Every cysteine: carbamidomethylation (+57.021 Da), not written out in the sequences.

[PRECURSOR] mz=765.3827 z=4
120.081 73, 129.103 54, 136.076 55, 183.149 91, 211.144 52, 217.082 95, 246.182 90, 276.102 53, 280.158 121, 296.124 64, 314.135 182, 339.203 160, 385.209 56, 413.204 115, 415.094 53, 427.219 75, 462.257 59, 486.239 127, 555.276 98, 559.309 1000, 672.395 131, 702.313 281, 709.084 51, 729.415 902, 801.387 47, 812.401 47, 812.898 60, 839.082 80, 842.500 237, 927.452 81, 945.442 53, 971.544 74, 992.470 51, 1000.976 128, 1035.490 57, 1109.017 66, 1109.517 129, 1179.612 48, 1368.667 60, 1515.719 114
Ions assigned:
246.18	y(2) +VK
462.26	y(4) +SE
559.31	y(5) +P
280.16	y(5)²⁺
672.40	y(6) +L
729.42	y(7) +G
842.50	y(8) +L
971.54	y(9) +E
217.08	b(2) +TD
314.14	b(3) +P
427.22	b(4) +I
555.28	b(5) +Q
702.31	b(6) +M[Oxidation]
1109.02	b(20)²⁺
129.10	y(1)-H2O
296.12	b(3)-H2O
1035.49	b(19)-H2O²⁺
183.15	int PI-CO
211.14	int PI
276.10	int QM[Oxidation]
339.20	int PIQ
385.21	int GDVL
413.20	int PSEV
486.24	int PIQM[Oxidation]
120.08	immonium F
136.08	immonium Y
1109.52	b(20)²⁺+i
Top hit: TDPIQM[Oxidation]PYGDVLIHAGDFTELGLPSEVK, probability 90%
PTMs: oxidation on M6 | Chemical formula: C137H212N32O45S | Intensity explained: 84% | Protein match: Metallophosphoesterase domain-containing protein 1 (MPPED1, O15442) | Protein's organism: Homo sapiens | Residues whose order the peaks leave open: T1-D2, P7-T19, S25-E26, V27-K28

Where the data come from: Sample source (organism): Homo sapiens. Digest: trypsin. Ions fragmented via HCD.